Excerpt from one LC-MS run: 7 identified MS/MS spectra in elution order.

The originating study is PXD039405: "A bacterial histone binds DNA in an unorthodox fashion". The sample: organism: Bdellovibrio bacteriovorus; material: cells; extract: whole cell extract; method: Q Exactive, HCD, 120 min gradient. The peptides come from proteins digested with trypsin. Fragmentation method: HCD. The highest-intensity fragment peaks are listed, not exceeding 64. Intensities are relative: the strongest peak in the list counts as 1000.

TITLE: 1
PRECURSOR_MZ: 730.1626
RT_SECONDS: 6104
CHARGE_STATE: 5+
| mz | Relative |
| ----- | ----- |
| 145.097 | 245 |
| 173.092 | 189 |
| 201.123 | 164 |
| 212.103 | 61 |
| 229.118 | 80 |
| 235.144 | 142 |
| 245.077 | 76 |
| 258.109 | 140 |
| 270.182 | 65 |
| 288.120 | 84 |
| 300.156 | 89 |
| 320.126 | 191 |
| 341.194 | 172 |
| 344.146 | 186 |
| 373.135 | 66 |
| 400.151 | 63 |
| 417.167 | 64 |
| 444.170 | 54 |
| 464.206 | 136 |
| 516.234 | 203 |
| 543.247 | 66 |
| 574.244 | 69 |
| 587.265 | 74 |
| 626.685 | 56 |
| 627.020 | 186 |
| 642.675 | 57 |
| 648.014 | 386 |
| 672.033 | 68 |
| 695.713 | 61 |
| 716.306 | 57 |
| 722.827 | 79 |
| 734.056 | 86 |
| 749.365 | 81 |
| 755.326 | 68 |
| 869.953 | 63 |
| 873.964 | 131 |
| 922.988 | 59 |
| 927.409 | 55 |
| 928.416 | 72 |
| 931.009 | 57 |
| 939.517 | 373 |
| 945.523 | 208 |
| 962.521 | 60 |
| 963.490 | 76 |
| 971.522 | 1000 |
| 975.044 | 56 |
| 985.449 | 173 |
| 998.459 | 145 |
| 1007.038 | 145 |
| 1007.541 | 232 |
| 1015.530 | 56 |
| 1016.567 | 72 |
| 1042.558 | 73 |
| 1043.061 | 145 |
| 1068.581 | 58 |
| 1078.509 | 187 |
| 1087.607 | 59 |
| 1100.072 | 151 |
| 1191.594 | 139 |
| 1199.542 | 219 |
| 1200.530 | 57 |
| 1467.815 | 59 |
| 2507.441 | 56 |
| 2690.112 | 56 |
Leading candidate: TADEVAEQTAFGDLDAAPVTRPPVVTVM(ox)GHVDHGK
P(correct): 0.90
Residues whose order the peaks leave open: T1-A2, Q8-L14, V19-M28, G29-D32, H33-K35
Assignments: 341.194 = y3 +HGK | 749.365 = y7 | 922.988 = y17(2+) | 971.522 = y18(2+) +P | 648.014 = y18(3+) | 1007.038 = y19(2+) +A | 1042.558 = y20(2+) +A | 1100.072 = y21(2+) +D | 173.092 = b2 +TA | 288.120 = b3 +D | 417.167 = b4 +E | 516.234 = b5 +V | 587.265 = b6 +A | 716.306 = b7 +E | 1078.509 = y10-H2O | 939.517 = y18-CH4SO(2+) | 962.521 = y18-H2O(2+) | 975.044 = y19-CH4SO(2+) | 927.409 = b9-H2O | 145.097 = a2 | 201.123 = internal VT | 229.118 = internal EV | 245.077 = internal DE | 258.109 = internal EQ | 300.156 = internal EVA | 320.126 = internal FGD | 344.146 = internal DEV | 1007.541 = y19(2+) 13C | 1043.061 = y20(2+) 13C

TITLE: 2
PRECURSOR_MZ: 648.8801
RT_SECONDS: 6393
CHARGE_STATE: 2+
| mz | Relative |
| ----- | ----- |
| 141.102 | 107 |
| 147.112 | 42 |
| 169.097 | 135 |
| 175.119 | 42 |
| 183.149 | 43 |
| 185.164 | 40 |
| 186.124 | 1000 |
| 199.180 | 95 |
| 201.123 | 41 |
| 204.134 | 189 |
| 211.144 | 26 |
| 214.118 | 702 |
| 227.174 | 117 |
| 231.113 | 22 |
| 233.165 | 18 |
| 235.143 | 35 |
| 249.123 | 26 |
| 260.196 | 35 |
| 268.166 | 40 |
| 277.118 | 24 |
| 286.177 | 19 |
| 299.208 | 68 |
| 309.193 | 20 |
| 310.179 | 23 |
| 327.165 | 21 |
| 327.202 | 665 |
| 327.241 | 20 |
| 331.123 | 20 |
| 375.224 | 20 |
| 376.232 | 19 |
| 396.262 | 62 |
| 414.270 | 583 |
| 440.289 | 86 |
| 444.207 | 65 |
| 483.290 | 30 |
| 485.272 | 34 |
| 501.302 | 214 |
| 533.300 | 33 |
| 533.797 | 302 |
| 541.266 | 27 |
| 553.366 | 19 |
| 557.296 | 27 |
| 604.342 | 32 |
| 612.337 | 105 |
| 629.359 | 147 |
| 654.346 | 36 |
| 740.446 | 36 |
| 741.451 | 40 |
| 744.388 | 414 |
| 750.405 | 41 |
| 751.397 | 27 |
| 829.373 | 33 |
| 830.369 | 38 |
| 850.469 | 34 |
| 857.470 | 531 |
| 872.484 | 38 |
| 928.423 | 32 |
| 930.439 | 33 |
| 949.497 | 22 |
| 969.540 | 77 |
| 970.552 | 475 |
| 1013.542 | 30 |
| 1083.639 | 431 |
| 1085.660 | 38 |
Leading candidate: NVLLIDQSPIGK
P(correct): 0.99
Residues whose order the peaks leave open: N1-V2, P9-I10
Assignments: 147.112 = y1 +K | 204.134 = y2 +G | 414.270 = y4 +PI | 501.302 = y5 +S | 629.359 = y6 +Q | 744.388 = y7 +D | 857.470 = y8 +I | 970.552 = y9 +L | 1083.639 = y10 +L | 214.118 = b2 +NV | 327.202 = b3 +L | 440.289 = b4 +L | 553.366 = b5 +I | 396.262 = y4-H2O | 483.290 = y5-H2O | 612.337 = y6-NH3 | 309.193 = b3-H2O | 310.179 = b3-NH3 | 186.124 = a2 | 299.208 = a3 | 183.149 = internal PI-CO | 199.180 = internal LL-CO | 211.144 = internal PI | 227.174 = internal LL | 268.166 = internal PIG | 331.123 = internal DQS | 444.207 = internal IDQS

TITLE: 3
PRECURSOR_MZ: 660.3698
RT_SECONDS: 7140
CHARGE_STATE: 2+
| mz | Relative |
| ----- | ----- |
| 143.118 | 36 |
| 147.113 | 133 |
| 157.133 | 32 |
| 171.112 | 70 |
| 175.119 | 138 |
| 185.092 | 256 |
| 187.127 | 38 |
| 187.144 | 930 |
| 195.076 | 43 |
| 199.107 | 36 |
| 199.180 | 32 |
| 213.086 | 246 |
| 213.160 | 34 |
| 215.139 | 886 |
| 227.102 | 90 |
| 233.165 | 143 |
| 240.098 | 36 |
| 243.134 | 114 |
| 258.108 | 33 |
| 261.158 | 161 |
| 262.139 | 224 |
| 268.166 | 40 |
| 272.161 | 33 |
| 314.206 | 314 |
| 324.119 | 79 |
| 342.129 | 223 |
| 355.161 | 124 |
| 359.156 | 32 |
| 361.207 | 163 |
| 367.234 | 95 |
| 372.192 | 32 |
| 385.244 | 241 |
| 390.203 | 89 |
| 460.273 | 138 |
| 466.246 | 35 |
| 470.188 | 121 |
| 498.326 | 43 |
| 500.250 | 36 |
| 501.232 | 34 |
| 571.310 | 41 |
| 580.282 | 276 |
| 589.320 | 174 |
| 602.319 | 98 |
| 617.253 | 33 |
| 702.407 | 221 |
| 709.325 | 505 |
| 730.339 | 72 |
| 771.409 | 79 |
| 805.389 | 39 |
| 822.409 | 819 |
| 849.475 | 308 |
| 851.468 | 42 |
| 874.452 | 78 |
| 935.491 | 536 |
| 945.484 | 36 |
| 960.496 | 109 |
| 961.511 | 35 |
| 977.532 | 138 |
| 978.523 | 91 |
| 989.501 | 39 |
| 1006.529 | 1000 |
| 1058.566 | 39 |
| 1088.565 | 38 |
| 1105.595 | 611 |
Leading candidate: TLVAILENYQR
P(correct): 0.99
Residues whose order the peaks leave open: T1-L2, N8-Q10
Assignments: 175.119 = y1 +R | 580.282 = y4 +NYQ | 709.325 = y5 +E | 822.409 = y6 +L | 935.491 = y7 +I | 1006.529 = y8 +A | 1105.595 = y9 +V | 215.139 = b2 +TL | 314.206 = b3 +V | 385.244 = b4 +A | 498.326 = b5 +I | 805.389 = y6-NH3 | 989.501 = y8-NH3 | 1088.565 = y9-NH3 | 367.234 = b4-H2O | 187.144 = a2 | 143.118 = internal VA-CO | 171.112 = internal VA | 213.160 = internal LV | 243.134 = internal LE

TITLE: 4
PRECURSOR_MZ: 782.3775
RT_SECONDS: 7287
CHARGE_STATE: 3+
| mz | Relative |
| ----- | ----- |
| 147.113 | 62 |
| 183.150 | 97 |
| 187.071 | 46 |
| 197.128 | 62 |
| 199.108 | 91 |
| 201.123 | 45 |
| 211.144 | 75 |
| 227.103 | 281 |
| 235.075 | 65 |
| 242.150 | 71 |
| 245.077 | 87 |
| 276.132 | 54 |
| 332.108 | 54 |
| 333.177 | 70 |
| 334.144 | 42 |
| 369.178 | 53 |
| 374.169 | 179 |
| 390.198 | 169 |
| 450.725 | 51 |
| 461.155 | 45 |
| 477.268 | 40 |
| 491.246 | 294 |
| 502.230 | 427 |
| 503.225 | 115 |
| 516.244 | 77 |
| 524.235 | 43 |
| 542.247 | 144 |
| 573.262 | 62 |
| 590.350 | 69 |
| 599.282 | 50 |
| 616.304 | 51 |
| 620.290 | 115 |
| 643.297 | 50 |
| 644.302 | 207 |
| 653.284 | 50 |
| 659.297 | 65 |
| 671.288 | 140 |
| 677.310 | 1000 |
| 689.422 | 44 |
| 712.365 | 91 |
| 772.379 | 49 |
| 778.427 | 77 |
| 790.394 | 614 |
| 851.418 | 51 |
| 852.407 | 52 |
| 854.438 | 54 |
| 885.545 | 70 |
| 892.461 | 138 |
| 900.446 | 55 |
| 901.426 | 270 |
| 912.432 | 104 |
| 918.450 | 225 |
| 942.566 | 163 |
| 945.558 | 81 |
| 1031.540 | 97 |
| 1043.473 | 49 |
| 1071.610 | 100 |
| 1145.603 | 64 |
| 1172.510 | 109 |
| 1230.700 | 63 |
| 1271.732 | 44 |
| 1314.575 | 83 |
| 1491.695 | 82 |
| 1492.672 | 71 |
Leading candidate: AAPEFQPLSEDELQLGETGGEK
P(correct): 0.99
Residues whose order the peaks leave open: A1-E4, P7-L8, S9-E12, G20-E21
Assignments: 147.113 = y1 +K | 333.177 = y3 +GE | 390.198 = y4 +G | 491.246 = y5 +T | 620.290 = y6 +E | 677.310 = y7 +G | 790.394 = y8 +L | 918.450 = y9 +Q | 1031.540 = y10 +L | 1491.695 = y14 | 851.418 = y16(2+) +PL | 369.178 = b4 | 516.244 = b5 +F | 644.302 = b6 +Q | 854.438 = b8 +PL | 1314.575 = b12 | 659.297 = y7-H2O | 772.379 = y8-H2O | 900.446 = y9-H2O | 901.426 = y9-NH3 | 450.725 = y9-H2O(2+) | 183.150 = internal PL-CO | 187.071 = internal GE | 199.108 = internal PE-CO | 201.123 = internal LS | 211.144 = internal PL | 227.103 = internal PE | 242.150 = internal LQ | 245.077 = internal ED | 276.132 = internal FQ | 332.108 = internal SED | 374.169 = internal PEF | 461.155 = internal SEDE | 502.230 = internal PEFQ | 542.247 = internal PLSED | 599.282 = internal PEFQP | 671.288 = internal PLSEDE | 712.365 = internal PEFQPL

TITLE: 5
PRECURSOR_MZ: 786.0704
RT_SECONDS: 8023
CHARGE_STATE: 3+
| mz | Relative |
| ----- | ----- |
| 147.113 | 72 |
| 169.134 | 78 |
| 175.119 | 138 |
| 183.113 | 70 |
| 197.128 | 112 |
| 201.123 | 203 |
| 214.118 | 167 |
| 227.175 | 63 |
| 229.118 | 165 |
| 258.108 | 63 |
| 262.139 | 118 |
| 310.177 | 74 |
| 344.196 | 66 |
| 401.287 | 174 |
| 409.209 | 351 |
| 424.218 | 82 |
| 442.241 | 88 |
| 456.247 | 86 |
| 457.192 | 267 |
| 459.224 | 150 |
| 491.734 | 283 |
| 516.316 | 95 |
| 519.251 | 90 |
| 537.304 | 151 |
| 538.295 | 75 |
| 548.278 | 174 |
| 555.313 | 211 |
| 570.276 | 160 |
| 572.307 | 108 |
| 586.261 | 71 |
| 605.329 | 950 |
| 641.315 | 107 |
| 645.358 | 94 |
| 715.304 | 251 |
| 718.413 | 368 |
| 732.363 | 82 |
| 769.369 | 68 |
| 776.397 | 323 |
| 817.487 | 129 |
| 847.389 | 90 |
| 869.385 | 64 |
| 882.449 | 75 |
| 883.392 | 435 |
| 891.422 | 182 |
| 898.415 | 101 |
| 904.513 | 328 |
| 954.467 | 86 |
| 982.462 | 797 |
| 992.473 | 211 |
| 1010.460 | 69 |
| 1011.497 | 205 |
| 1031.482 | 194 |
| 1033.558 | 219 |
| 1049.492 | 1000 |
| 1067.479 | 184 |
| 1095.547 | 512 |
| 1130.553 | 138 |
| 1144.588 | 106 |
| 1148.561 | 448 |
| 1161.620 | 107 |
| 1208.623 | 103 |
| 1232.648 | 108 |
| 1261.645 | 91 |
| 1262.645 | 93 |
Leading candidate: IGHYDEPAVLLVGTDMEDLLR
P(correct): 0.99
Residues whose order the peaks leave open: I1-D5, P7-A8
Assignments: 175.119 = y1 +R | 401.287 = y3 +LL | 516.316 = y4 +D | 645.358 = y5 +E | 776.397 = y6 +M | 891.422 = y7 +D | 992.473 = y8 +T | 1049.492 = y9 +G | 1148.561 = y10 +V | 1261.645 = y11 +L | 586.261 = b5 | 715.304 = b6 +E | 883.392 = b8 +PA | 982.462 = b9 +V | 491.734 = b9(2+) | 1095.547 = b10 +L | 548.278 = b10(2+) | 1208.623 = b11 +L | 1031.482 = y9-H2O | 1130.553 = y10-H2O | 954.467 = a9 | 201.123 = internal DL-CO | 227.175 = internal LL | 229.118 = internal DL | 1262.645 = y11 13C
Probably mixed in: WTPIMSTVMEIGYDNVESQR [z=3] - 519.251 = y4 | 732.363 = y6 | 847.389 = y7 | 1010.460 = y8 | 1067.479 = y9

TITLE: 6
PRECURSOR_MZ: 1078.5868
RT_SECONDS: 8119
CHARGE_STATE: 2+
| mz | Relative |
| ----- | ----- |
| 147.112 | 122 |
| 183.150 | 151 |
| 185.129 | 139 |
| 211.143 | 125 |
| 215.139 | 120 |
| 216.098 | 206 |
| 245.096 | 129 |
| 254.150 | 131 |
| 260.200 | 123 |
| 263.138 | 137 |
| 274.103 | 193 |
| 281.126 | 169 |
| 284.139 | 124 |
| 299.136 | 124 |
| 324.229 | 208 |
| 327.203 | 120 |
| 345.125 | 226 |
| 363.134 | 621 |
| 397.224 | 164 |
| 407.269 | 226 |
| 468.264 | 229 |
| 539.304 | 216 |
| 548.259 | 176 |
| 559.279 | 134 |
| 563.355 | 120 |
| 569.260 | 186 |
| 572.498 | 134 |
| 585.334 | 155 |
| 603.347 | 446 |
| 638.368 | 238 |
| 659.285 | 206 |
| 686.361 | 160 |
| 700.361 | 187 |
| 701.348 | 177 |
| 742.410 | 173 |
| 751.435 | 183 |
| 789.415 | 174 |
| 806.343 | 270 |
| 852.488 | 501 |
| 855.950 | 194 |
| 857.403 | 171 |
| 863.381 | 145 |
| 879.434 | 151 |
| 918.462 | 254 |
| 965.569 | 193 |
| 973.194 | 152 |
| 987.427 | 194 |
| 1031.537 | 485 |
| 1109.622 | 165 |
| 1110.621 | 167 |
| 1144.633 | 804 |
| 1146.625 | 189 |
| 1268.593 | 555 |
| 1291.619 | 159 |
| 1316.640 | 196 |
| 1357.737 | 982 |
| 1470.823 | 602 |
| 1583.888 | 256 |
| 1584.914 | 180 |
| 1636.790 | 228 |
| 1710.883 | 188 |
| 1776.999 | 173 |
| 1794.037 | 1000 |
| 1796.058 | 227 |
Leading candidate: NTM(ox)PILINVLLEADQNTLK
P(correct): 0.99
Residues whose order the peaks leave open: N1-T2, P4-I5, N8-V9, A13-D14, Q15-T17
Assignments: 147.112 = y1 +K | 260.200 = y2 +L | 603.347 = y5 +QNT | 789.415 = y7 +AD | 918.462 = y8 +E | 1031.537 = y9 +L | 1144.633 = y10 +L | 1357.737 = y12 +NV | 1470.823 = y13 +I | 1583.888 = y14 +L | 1794.037 = y16 +PI | 216.098 = b2 +NT | 363.134 = b3 +M(ox) | 686.361 = b6 +PIL | 585.334 = y5-H2O | 700.361 = y6-H2O | 701.348 = y6-NH3 | 1776.999 = y16-NH3 | 299.136 = b3-CH4SO | 345.125 = b3-H2O | 183.150 = internal PI-CO | 211.143 = internal PI | 215.139 = internal TL | 245.096 = internal M(ox)P | 324.229 = internal PIL | 327.203 = internal INV

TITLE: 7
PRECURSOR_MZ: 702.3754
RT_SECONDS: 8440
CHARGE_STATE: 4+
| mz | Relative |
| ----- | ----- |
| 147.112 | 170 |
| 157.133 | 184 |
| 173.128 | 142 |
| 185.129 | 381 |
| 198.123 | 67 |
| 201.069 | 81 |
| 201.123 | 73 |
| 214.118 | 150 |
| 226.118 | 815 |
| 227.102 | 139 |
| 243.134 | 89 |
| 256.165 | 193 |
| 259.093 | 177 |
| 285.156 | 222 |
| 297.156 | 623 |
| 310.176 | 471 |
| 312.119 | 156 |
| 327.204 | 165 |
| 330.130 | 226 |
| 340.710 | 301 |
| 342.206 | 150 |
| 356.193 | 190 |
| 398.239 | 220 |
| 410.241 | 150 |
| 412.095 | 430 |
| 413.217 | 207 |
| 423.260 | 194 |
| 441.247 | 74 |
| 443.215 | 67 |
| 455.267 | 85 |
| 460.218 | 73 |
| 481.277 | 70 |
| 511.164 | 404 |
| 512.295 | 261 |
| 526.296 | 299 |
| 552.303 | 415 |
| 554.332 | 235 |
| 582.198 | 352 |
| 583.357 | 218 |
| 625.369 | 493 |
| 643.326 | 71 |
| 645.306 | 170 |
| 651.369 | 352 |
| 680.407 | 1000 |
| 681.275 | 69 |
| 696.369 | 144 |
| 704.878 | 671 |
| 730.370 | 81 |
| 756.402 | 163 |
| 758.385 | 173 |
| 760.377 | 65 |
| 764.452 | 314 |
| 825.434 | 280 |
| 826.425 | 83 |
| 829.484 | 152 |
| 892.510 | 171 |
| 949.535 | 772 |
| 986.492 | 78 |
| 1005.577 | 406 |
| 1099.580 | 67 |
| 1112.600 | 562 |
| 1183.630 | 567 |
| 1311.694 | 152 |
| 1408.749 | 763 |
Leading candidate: IAAAAAGVMSLEEALPQAYGQLVEIYK
P(correct): 0.99
Residues whose order the peaks leave open: I1-A2, A6-G7, S10-L15
Assignments: 147.112 = y1 +K | 310.176 = y2 +Y | 423.260 = y3 +I | 552.303 = y4 +E | 651.369 = y5 +V | 764.452 = y6 +L | 892.510 = y7 +Q | 949.535 = y8 +G | 1112.600 = y9 +Y | 1183.630 = y10 +A | 1311.694 = y11 +Q | 1408.749 = y12 +P | 704.878 = y12(2+) | 185.129 = b2 +IA | 256.165 = b3 +A | 327.204 = b4 +A | 398.239 = b5 +A | 526.296 = b7 +AG | 625.369 = b8 +V | 756.402 = b9 +M | 696.369 = y12-NH3(2+) | 825.434 = b10-H2O | 157.133 = a2 | 173.128 = internal SL-CO | 198.123 = internal PQ-CO | 201.123 = internal SL | 214.118 = internal AAA | 226.118 = internal PQ | 243.134 = internal LE | 259.093 = internal EE | 285.156 = internal AAAA | 297.156 = internal PQA | 312.119 = internal EEA-H2O | 330.130 = internal EEA | 410.241 = internal ALPQ | 443.215 = internal LEEA | 460.218 = internal PQAY